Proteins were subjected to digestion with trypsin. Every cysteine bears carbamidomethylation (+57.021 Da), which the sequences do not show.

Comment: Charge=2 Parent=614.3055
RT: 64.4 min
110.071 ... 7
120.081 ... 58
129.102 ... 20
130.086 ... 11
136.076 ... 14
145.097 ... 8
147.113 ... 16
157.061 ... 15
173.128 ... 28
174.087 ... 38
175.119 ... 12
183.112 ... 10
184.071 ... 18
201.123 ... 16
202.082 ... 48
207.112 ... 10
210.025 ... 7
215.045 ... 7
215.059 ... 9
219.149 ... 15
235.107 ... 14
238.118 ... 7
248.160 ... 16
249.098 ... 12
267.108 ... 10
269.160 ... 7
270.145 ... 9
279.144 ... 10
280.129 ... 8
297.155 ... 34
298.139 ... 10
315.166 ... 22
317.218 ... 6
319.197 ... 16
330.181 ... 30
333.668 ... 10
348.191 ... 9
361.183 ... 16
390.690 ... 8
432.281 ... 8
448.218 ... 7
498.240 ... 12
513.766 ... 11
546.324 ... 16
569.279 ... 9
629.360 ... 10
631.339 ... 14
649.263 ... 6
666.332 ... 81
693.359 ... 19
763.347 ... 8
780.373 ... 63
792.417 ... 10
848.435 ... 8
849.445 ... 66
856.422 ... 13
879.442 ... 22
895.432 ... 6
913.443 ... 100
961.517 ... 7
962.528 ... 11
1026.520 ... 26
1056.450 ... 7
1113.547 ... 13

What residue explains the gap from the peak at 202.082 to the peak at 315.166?
The difference is 113.084, which corresponds to leucine or isoleucine (L/I), residue mass 113.084.

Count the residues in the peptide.
11 residues in total.

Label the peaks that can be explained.
* 129.102 = y1-H2O
* 130.086 = y1-NH3
* 136.076 = imm Y
* 147.113 = y1
* 174.087 = a2
* 184.071 = b2-H2O
* 202.082 = b2
* 248.160 = y2
* 297.155 = b3-H2O
* 298.139 = b3-NH3
* 315.166 = b3
* 319.197 = y3
* 432.281 = y4
* 448.218 = y8-H2O^2
* 513.766 = y9^2
* 546.324 = y5
* 629.360 = y6-CH4SO
* 693.359 = y6
* 849.445 = y8-CH4SO
* 856.422 = y7
* 895.432 = y8-H2O
* 913.443 = y8
* 962.528 = y9-CH4SO
* 1026.520 = y9

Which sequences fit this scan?
NSIGYM(+15.99)NLATK
Assignment confidence: confident, 99%

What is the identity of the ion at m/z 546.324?
The ion y5 gives the peak at m/z 546.324; it corresponds to the last 5 residues (NLATK), charge 1+.